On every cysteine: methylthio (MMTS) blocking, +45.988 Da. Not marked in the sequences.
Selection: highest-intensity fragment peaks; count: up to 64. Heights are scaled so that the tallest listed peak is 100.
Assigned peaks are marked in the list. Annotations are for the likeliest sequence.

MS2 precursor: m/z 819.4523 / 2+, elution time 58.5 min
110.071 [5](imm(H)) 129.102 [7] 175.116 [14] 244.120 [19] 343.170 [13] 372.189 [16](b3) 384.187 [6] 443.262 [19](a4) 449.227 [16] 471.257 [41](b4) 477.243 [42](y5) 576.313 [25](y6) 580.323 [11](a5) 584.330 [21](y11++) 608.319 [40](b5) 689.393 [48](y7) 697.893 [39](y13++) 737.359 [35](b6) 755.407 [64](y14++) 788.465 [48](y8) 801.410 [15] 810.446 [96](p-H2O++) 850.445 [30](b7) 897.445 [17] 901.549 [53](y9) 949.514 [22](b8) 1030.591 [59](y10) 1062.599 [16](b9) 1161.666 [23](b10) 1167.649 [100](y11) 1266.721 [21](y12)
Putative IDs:
#1 KDQVHEIVLVGGSTR | near certain
Modifications: none | Monoisotopic mass: 1636.8897 Da | Precursor mass error: +0.2 ppm | Explained intensity: 89% | Source protein: Heat shock protein 70 (HPBE_LOCUS7142, A0A183FJF4) | Location: 382-396 | Neutral mass: 1636.890 Da | Residues the ladder does not order: G11-R15

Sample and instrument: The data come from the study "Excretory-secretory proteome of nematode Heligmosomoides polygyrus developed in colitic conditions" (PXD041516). Sample origin: Heligmosomoides polygyrus bakeri. Experimental condition: material: excretory-secretory products; time: L4 stage (6 days post infection). Digested with trypsin. Spectra from LTQ Orbitrap Elite.